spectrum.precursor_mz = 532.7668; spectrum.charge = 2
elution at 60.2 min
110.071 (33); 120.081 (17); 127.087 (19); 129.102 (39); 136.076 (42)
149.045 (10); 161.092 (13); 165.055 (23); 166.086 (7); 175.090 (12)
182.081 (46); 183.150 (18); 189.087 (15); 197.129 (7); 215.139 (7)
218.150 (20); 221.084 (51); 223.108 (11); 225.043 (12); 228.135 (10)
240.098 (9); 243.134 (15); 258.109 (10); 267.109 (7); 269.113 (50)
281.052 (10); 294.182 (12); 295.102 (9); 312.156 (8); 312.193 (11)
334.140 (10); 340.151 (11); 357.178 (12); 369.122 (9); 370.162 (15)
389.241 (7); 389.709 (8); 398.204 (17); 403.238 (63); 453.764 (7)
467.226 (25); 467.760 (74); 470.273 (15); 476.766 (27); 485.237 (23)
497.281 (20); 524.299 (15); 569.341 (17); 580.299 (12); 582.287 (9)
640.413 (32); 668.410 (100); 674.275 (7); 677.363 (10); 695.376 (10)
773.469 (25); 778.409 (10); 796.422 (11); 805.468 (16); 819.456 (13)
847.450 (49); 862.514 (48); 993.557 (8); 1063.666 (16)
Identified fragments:
136.076: immonium Y
182.081: y1+
240.098: b2-H2O+
258.109: b2+
269.113: y2+
294.182: internal PIT-H2O
312.193: internal PIT
340.151: b3-NH3+
357.178: b3+
370.162: y3+
467.226: b4-H2O+
485.237: b4+
580.299: y5+
582.287: b5+
677.363: b6-H2O+
695.376: b6+
778.409: b7-H2O+
796.422: b7+
Proposed peptide: QEVQPITSY
Assignment confidence: 99%
Monoisotopic mass: 1063.5186 Da; Backbone bonds with an ion: 7 of 8; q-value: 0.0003; Neutral mass: 1063.519 Da; Order not fixed by the main ion series: Q1-E2
Probably co-isolated: RLAEVVHEL, 2+, precursor 533.31. Ions: y3+ 398.204, b4+ 470.273, b5+ 569.341, b6+ 668.410, b7+ 805.468

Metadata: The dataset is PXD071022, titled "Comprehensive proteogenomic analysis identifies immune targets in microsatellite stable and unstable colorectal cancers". In terms of species, the sample is from Homo sapiens. Sample conditions: material: primary tumor tissue (rectum); clinical group: rectum adenocarcinoma; extract: HLA class I peptides (W6/32 immunoprecipitation). No protease step here; the peptides were measured undigested. MS instrument: Orbitrap Ascend.